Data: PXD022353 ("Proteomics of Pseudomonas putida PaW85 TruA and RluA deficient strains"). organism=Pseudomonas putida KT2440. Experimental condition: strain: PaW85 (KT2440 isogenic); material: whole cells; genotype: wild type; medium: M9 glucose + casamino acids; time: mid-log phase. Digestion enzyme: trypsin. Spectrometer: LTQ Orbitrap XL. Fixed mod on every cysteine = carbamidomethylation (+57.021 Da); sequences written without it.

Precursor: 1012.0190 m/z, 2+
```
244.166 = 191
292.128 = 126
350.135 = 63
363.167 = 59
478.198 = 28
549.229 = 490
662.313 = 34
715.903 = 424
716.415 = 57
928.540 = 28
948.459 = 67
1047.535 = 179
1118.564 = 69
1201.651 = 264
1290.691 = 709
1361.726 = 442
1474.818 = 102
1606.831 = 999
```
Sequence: DAYQAIAPSTESGLYLVPK
Posterior probability: 90%
Other contenders: nothing close
Elemental formula: C92H143N21O30 | Error: -3.7 ppm | Intensity explained: 52% | Source protein: Aspartyl/glutamyl-tRNA(Asn/Gln) amidotransferase subunit C (gatC, Q88PB8) | Location: 74-92 | Protein's organism: Pseudomonas putida | Neutral mass: 2022.023 Da | Order not shown by the fragments: D1-Y3, P8-V17, P18-K19
Ion assignments:
1290.691  y12
549.229  b5
1361.726  y13
244.166  y2
292.128  internal YQ
1474.818  y14
350.135  b3
363.167  internal AYQ
662.313  b6
478.198  b4